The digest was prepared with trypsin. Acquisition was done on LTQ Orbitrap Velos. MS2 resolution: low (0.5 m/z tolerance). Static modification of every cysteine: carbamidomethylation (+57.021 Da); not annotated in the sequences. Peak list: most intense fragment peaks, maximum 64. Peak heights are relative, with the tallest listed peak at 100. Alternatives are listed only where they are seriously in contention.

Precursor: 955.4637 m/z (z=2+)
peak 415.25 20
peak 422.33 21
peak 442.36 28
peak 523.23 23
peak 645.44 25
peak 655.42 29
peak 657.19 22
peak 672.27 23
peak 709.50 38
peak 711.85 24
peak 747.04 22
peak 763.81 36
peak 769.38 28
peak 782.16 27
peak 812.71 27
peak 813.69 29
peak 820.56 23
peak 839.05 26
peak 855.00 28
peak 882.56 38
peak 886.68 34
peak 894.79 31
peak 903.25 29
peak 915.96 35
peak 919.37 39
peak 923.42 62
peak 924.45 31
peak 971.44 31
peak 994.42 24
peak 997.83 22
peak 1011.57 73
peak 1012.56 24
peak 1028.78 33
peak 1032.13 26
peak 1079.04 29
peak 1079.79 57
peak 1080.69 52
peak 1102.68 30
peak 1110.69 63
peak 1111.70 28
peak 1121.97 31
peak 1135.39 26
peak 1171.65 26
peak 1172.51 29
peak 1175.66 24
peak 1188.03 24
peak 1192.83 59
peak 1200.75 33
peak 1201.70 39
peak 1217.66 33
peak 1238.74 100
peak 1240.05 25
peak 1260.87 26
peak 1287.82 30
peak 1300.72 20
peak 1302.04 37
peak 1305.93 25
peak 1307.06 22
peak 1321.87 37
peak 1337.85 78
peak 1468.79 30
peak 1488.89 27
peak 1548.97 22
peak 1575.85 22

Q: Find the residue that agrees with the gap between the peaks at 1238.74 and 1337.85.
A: The observed gap, 99.11, agrees with the residue mass of valine (V), 99.07.

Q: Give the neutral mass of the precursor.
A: By the relation M = (m/z − 1.00728) × 2, M is 1908.913 Da.

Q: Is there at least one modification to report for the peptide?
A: Affirmative: oxidation on M10.

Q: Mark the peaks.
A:
mz,ion
1238.74,y11
1337.85,y12
1011.57,y9
1110.69,y10
882.56,y8
1028.78,b9
1468.79,y13
655.42,b6-NH3
442.36,b4
1111.70,y10 M+1
1488.89,b13
1175.66,b10
1012.56,y9 M+1
1575.85,b14
422.33,y4

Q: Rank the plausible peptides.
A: NDVLMVQVEM(+15.99)EAISSTK 99%